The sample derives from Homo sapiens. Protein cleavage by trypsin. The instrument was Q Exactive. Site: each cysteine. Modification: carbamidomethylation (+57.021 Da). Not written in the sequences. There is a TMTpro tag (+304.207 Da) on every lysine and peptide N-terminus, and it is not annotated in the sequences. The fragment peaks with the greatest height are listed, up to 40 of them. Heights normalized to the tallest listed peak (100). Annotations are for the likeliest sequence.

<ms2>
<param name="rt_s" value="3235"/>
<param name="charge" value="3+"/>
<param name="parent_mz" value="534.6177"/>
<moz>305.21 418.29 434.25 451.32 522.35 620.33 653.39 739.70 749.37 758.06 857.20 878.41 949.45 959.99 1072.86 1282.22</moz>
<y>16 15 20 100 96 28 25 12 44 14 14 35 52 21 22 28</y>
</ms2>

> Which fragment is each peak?
434.25 -> b1, 451.32 -> y1, 522.35 -> y2, 620.33 -> b2, 653.39 -> y3, 749.37 -> b3, 878.41 -> b4, 949.45 -> b5

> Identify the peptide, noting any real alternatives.
EWEEAMAK - very high, 99%

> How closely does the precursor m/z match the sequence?
That is an error of -6.5 ppm, since the calculated m/z is 534.6212.

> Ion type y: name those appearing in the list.
y1, y2 and y3.